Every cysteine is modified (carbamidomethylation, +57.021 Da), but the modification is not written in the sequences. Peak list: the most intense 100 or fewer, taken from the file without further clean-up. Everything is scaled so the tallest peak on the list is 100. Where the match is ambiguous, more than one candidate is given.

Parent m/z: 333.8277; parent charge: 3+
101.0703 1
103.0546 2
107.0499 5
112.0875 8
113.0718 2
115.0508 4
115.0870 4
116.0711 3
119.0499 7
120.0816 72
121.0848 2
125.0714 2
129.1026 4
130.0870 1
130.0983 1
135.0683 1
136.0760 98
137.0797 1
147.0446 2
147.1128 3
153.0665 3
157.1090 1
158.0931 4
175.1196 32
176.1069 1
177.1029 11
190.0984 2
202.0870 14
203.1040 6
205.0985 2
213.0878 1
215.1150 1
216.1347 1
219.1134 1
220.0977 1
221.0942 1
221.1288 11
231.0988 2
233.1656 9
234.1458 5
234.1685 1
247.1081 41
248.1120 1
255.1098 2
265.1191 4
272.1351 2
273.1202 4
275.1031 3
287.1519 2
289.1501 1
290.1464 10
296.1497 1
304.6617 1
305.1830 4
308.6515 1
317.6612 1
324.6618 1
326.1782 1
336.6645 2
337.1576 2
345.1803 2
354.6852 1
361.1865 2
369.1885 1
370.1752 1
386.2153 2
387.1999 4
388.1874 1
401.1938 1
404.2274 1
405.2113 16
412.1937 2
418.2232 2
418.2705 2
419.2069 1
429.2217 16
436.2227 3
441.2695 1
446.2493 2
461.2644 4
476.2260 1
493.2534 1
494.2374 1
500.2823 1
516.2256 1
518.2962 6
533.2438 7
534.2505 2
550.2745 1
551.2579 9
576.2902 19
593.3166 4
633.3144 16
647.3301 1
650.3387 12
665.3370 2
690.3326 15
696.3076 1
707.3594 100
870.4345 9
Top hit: EYGGFRDR
Posterior probability: 99%
Mods: none; Elemental formula: C43H62N14O14; Calculated monoisotopic mass: 998.4570 Da; Precursor mass error: +4.3 ppm; Share of listed intensity explained: 65%; Cleavages seen: 6 of 7; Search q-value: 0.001; Order taken from the database: E1-Y2
Explained peaks: 112.0875 [Imm-R-NH3], 115.0508 [internal-GG], 120.0816 [Imm-F], 121.0848 [Imm-F 13C], 136.0760 [Imm-Y], 137.0797 [Imm-Y 13C], 157.1090 [y1-H2O+], 158.0931 [y1-NH3+], 175.1196 [y1+], 177.1029 [internal-GF-CO], 205.0985 [internal-GF], 215.1150 [y3-NH3++], 221.0942 [internal-YG], 265.1191 [a2+], 272.1351 [y2-H2O+], 273.1202 [y2-NH3+], 275.1031 [b2-H2O+], 290.1464 [y2+], 345.1803 [y6-H2O++], 418.2232 [internal-GGFR], 419.2069 [internal-FRD], 429.2217 [y3-NH3+], 446.2493 [y3+], 476.2260 [internal-GFRD], 576.2902 [y4-NH3+], 593.3166 [y4+], 633.3144 [y5-NH3+], 650.3387 [y5+], 690.3326 [y6-NH3+], 707.3594 [y6+]

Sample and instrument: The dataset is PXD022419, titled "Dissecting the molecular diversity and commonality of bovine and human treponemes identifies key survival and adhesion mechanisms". Conditions of this sample: material: cell pellet. The protease used was trypsin. Analysis was carried out on Q Exactive.